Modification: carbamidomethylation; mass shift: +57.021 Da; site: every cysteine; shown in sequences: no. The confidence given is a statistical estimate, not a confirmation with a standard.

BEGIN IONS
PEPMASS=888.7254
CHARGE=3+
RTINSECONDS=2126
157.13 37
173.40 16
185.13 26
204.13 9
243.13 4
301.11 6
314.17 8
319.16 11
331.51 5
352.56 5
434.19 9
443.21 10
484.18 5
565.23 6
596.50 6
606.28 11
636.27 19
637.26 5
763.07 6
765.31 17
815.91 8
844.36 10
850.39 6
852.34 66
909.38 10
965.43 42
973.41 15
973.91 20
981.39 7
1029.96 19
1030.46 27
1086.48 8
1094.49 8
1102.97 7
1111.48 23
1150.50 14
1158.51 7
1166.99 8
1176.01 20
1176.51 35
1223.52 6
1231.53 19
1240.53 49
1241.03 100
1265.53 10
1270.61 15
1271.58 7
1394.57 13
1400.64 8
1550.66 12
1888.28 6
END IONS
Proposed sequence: AIEEYIEEHGVEDGQLSEAMDDGK (0.99)
Mods: none | Calculated mass: 2663.1545 Da | Precursor mass error: -0.0 ppm | Share of listed intensity explained: 85% | Cleavages seen: 18 of 23 | From protein: site-specific DNA-methyltransferase (adenine-specific) (hsdM, A0A0D8FU30) | Protein's organism: Ferrimicrobium acidiphilum | Observed mass: 2663.154 Da | Stretches of unproven order: A1-I2, G10-V11, G14-Q15, G23-K24
Fragment ions:
a2: 157.13
b2: 185.13
y2: 204.13
IE internal: 243.13
DGQ internal: 301.11
b3: 314.17
y3: 319.16
y4: 434.19
b4: 443.21
y5: 565.23
b5: 606.28
y6: 636.27
y7: 765.31
y16²⁺: 844.36
b15²⁺: 850.39
y8: 852.34
y9: 965.43
y18²⁺: 973.41
y18²⁺ M+1: 973.91
y19²⁺: 1029.96
y19²⁺ M+1: 1030.46
y20-NH3²⁺: 1102.97
y20²⁺: 1111.48
y11: 1150.50
y21-H2O²⁺: 1166.99
y21²⁺: 1176.01
y21²⁺ M+1: 1176.51
y22-H2O²⁺: 1231.53
y22²⁺: 1240.53
y22²⁺ M+1: 1241.03
y12: 1265.53
b11: 1270.61
y13: 1394.57
y15: 1550.66

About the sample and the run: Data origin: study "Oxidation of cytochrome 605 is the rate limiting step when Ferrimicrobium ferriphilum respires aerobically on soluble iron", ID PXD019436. The biological source of the sample is Ferrimicrobium acidiphilum DSM 19497. Experimental condition: strain: DSM 19497; material: cells. Digest: trypsin. These are HCD spectra acquired on Orbitrap Fusion.